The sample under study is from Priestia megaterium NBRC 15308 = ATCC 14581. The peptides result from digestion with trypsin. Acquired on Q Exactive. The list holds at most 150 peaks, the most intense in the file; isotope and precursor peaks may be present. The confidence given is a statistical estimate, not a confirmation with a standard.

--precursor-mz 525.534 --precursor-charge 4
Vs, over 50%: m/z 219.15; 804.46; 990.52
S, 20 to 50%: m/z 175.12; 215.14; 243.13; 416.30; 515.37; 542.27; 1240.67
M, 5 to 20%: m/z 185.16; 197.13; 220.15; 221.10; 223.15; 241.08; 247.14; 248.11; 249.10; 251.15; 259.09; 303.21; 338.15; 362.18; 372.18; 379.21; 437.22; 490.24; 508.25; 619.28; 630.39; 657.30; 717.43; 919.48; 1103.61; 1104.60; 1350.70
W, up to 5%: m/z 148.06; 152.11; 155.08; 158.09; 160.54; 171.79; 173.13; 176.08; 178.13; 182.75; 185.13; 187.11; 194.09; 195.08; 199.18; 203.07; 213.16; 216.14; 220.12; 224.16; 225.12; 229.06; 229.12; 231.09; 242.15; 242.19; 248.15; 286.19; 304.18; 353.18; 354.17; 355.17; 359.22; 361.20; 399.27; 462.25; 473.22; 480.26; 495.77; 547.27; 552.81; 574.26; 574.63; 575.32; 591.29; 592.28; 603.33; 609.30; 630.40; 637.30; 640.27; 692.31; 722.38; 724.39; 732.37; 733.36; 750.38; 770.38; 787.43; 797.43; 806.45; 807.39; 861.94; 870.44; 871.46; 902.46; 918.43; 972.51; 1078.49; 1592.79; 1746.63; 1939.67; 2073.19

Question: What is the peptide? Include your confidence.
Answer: FVLEELQHIADSSDVLKR
Probability correct: 0.99
Not ruled out: none found

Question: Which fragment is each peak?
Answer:
158.09,y1-17
175.12,y1
185.13,internal IA
185.16,internal VL-28
203.07,internal DS
213.16,internal VL
215.14,internal LE-28
216.14,internal LE-28+i
219.15,a2
220.15,a2+i
223.15,internal HI-28
224.16,internal HI-28+i
225.12,internal LE-18
241.08,internal EE-18
242.15,internal LQ
242.19,internal LK
243.13,internal LE
247.14,b2
248.15,b2+i
251.15,internal HI
259.09,internal EE
286.19,y2-17
303.21,y2
354.17,internal LEE-18
359.22,y6^2
372.18,internal LEE
399.27,y3-17
416.30,y3
437.22,internal HIAD
495.77,y9^2
508.25,internal ELQH
515.37,y4
630.39,y5
717.43,y6
787.43,y7-17
804.46,y7
861.94,y15-17^2
870.44,y15^2
902.46,y8-17
919.48,y8
972.51,y9-18
990.52,y9
1103.61,y10
1240.67,y11
1350.70,y12-18
Likely also present: EHAPWALLDYGFR (3+), giving b3 338.15, y3 379.21, y4 542.27, y5 657.30, b6 692.31, y6 770.38